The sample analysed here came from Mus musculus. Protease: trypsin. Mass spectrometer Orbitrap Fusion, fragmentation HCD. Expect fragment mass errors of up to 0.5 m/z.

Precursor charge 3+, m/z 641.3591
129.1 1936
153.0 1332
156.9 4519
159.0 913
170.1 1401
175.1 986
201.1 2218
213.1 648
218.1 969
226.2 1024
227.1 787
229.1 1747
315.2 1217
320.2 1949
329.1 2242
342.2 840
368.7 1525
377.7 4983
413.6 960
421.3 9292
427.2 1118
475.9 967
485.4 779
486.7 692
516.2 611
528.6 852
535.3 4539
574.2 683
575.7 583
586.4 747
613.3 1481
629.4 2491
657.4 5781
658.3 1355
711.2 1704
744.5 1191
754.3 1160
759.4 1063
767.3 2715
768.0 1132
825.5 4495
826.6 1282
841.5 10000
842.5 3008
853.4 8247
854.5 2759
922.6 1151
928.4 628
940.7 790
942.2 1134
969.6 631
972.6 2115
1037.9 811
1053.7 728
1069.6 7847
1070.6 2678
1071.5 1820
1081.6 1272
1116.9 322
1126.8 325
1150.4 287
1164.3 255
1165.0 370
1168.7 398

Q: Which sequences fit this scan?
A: SRLQTAPVPMPDLKNVR - 99%

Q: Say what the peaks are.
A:
| m/z | ion |
|---|---|
| 175.1 | y1 |
| 226.2 | b2-H2O |
| 315.2 | y5^2 |
| 329.1 | b6^2 or a3 |
| 377.7 | b7^2 |
| 421.3 | y7^2 |
| 427.2 | b8^2 |
| 475.9 | b9^2 |
| 485.4 | b4 |
| 486.7 | y8^2 |
| 516.2 | y4 |
| 535.3 | y9^2 |
| 586.4 | b5 |
| 629.4 | y5 |
| 657.4 | b6 |
| 658.3 | b6 isotope |
| 744.5 | y6 |
| 754.3 | b7 |
| 841.5 | y7 |
| 842.5 | y7 isotope |
| 853.4 | b8 |
| 854.5 | b8 isotope |
| 972.6 | y8 |
| 1069.6 | y9 |
| 1070.6 | y9 isotope |
| 1081.6 | b10 |
| 1168.7 | y10 |